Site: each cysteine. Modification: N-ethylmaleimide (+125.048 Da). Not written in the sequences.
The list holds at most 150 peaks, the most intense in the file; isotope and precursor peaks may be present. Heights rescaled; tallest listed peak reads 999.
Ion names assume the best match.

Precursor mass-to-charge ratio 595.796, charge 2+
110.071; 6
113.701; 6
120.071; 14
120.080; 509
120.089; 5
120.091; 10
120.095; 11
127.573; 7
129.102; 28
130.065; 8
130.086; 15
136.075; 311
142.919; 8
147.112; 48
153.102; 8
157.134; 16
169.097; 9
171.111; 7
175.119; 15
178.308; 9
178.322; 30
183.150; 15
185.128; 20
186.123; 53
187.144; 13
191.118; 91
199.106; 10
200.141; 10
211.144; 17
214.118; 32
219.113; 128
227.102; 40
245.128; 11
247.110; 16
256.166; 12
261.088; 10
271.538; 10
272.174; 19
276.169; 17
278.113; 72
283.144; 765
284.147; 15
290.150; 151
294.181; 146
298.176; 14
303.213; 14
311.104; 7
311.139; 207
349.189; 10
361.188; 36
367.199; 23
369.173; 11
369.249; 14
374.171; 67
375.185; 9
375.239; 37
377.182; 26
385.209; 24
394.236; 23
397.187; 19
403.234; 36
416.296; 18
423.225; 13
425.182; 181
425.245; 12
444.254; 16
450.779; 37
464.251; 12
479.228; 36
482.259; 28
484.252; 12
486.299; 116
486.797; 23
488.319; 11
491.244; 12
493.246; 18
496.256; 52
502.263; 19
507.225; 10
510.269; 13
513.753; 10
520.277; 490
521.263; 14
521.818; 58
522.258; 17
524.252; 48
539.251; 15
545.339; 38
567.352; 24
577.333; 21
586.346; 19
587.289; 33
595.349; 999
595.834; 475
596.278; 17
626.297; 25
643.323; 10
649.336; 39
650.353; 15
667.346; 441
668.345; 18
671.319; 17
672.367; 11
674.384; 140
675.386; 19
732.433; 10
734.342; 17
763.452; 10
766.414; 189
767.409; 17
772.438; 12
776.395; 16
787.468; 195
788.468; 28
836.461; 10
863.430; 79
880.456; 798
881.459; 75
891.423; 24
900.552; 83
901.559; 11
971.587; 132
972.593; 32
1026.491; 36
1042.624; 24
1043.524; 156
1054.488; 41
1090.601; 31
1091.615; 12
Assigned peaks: 147.112 is y1, 294.181 is y2, 423.225 is y3, 520.277 is y4, 667.346 is y5, 766.414 is y6, 880.456 is y7, 1043.524 is y8, 311.139 is b2, 425.182 is b3, 524.252 is b4, 671.319 is b5, 129.102 is y1-H2O, 130.086 is y1-NH3, 276.169 is y2-H2O, 502.263 is y4-H2O, 649.336 is y5-H2O, 863.430 is y7-NH3, 513.753 is y8-NH3++, 507.225 is b4-NH3, 283.144 is a2, 397.187 is a3, 496.256 is a4, 643.323 is a5, 587.289 is p-NH3++, 186.123 is internal NV-CO, 214.118 is internal NV, 227.102 is internal PE, 245.128 is internal FP, 278.113 is internal YN, 361.188 is internal NVF, 374.171 is internal FPE, 377.182 is internal YNV, 120.080 is imm. F, 136.075 is imm. Y, 284.147 is a2 13C, 668.345 is y5 13C, 881.459 is y7 13C
Potential peptides:
1. FYNVFPEFK - very strong, 99%
Modifications: none
Elemental formula: C61H79N11O14
Theoretical neutral mass: 1189.5808 Da
Explained intensity: 56%
Bonds covered: 8 of 8
Neutral mass: 1189.577 Da
Residues the ladder does not order: none

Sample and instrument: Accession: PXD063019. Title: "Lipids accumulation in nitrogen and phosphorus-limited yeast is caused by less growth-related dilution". Species listed for the study: Yarrowia lipolytica and Rhodotorula toruloides. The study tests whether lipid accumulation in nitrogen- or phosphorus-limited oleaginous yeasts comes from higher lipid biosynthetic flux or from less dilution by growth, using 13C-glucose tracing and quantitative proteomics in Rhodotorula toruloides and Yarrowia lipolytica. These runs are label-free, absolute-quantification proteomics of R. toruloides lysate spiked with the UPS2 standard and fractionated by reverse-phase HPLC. Sample conditions: strain: IFO0880; material: cells; method: label-free data-dependent acquisition, Orbitrap Fusion Lumos. Protease: trypsin. Tandem mass spectra were obtained by HCD.